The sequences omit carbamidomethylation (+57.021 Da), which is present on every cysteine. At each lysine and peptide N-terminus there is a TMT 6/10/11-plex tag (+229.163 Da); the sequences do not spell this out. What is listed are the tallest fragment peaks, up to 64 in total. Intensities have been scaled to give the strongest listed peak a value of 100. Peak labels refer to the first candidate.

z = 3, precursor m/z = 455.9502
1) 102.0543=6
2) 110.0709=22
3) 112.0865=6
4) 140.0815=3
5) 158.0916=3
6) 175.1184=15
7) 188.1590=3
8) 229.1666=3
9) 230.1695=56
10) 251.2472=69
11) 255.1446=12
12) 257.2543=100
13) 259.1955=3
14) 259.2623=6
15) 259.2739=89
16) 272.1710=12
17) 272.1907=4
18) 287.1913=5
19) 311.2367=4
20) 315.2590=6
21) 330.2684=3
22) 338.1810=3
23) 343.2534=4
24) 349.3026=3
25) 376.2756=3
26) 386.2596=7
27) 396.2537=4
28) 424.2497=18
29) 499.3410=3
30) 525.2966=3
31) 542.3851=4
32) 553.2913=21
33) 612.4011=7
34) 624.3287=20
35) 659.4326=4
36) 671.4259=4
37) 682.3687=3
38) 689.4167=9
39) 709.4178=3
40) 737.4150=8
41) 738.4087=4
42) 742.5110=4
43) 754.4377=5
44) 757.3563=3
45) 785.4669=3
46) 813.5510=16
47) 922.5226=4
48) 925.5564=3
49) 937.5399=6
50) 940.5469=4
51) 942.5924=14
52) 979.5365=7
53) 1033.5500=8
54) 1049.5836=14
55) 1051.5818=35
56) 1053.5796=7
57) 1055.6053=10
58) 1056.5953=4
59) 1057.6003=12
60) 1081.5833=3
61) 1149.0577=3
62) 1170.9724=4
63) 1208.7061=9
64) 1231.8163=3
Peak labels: y1 (175.1184); y2 (272.1710); y4 (742.5110); y5 (813.5510); y6 (942.5924); b1 (287.1913); b2 (424.2497); b3 (553.2913); b4 (624.3287); b5 (737.4150); y1-17 (158.0916); y2-17 (255.1446); y3-17 (612.4011); y6-17 (925.5564); a1 (259.1955); a2 (396.2537); a3 (525.2966); a5 (709.4178); int ALK (542.3851); int EALK (671.4259); imm(E) (102.0543); imm(H) (110.0709); imm(R-17) (112.0865); intact tag (230.1695)
Best hit: GHEALKPR - secure, 99%
Error: -0.5 ppm; Matched intensity: 37%; Backbone bonds with an ion: 7 of 7; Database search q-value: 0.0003; Organism: Mytilus galloprovincialis; Measured neutral mass: 1364.829 Da

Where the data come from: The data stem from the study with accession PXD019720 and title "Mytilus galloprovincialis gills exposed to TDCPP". The biological source of the sample is Mytilus galloprovincialis. Recorded for this sample: run type: fraction series; material: gills; mixed conditions: control, solvent control (acetone) and TDCPP 10 µg/L at 7 and 28 days; extract: high pH reversed-phase peptide fraction; fraction: fraction 6. Proteolysis: trypsin. Note that the instrument was LTQ Orbitrap Elite.